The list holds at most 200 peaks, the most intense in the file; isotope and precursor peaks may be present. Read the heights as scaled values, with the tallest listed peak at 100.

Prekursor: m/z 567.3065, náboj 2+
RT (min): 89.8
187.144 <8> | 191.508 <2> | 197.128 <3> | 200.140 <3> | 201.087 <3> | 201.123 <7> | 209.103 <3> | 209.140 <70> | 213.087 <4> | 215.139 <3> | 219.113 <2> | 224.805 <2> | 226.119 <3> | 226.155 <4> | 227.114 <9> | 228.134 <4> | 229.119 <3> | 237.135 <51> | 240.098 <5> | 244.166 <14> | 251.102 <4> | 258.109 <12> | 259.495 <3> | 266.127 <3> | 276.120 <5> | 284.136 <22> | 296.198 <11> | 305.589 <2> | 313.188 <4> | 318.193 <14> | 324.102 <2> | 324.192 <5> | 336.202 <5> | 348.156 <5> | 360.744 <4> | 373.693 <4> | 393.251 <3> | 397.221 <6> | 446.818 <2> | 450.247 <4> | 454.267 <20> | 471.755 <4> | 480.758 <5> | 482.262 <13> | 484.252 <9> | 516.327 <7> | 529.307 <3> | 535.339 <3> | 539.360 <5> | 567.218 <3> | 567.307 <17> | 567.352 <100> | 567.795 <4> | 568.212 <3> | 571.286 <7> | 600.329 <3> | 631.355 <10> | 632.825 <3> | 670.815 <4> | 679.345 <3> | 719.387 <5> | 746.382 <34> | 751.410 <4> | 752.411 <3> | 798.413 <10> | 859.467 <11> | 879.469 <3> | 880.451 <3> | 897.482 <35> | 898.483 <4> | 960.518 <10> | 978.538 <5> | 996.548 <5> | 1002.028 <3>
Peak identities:
- 200.140: int. NL-CO
- 201.123: int. LS
- 209.103: y2-H2O
- 209.140: a2
- 227.114: y2
- 228.134: int. NL
- 237.135: b2
- 266.127: y3-H2O
- 284.136: y3
- 313.188: int. VVN
- 318.193: b3-H2O
- 336.202: b3
- 397.221: y4
- 450.247: b4
- 484.252: y5
- 567.307: parent++
- 571.286: y6
- 719.387: b7-H2O
- 798.413: y8
- 879.469: y9-H2O
- 880.451: y9-NH3
- 897.482: y9
- 898.483: y9 iso1
- 978.538: b10
- 996.548: y10
Hits:
* HVVNLSSIGAH - very strong
PTMs: none | Error: -0.4 ppm | Matched intensity: 45% | Bonds covered: 10 of 10 | Protein's organism: Chlorobaculum tepidum

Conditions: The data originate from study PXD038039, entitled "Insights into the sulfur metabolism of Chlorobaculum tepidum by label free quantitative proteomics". The specimen is from Chlorobaculum tepidum TLS. Cleavage enzyme: trypsin. The peptide ions were fragmented by HCD.